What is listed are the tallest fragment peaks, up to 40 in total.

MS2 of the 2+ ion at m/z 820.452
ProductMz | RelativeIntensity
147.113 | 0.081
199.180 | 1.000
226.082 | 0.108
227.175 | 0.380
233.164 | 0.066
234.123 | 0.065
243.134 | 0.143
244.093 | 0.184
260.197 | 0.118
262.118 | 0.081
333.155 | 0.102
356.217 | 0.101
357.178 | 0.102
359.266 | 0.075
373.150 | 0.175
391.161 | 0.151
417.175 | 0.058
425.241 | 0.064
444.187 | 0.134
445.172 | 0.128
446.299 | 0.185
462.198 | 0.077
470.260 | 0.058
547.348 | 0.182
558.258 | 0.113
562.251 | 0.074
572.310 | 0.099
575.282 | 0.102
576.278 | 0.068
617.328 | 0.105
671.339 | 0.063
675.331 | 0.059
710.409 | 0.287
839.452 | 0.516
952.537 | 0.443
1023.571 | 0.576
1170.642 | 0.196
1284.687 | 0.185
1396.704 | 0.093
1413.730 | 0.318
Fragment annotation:
147.113 y1
260.197 y2
359.266 y3
446.299 y4
547.348 y5
710.409 y6
839.452 y7
952.537 y8
1023.571 y9
1170.642 y10
1284.687 y11
1413.730 y12
227.175 b2
356.217 b3
470.260 b4
617.328 b5
1396.704 y12-NH3
671.339 b6-NH3
199.180 a2
226.082 int(EN-H2O)
234.123 int(NF-CO)
243.134 int(IE)
244.093 int(EN)
262.118 int(NF)
333.155 int(NFA)
357.178 int(IEN)
373.150 int(ENF-H2O)
391.161 int(ENF)
462.198 int(ENFA)
Sequence: LIENFAIEYTSVLK - firm, 99%
Modified residues: none; Elemental formula: C77H122N16O23; Matched intensity: 86%; Bond coverage: 12 of 13; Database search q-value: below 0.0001

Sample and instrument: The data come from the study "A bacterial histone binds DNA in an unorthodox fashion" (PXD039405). The sample: organism: Bdellovibrio bacteriovorus; material: cells; extract: whole cell extract; method: Q Exactive, HCD, 120 min gradient. The protease here was trypsin. Fragmentation by HCD.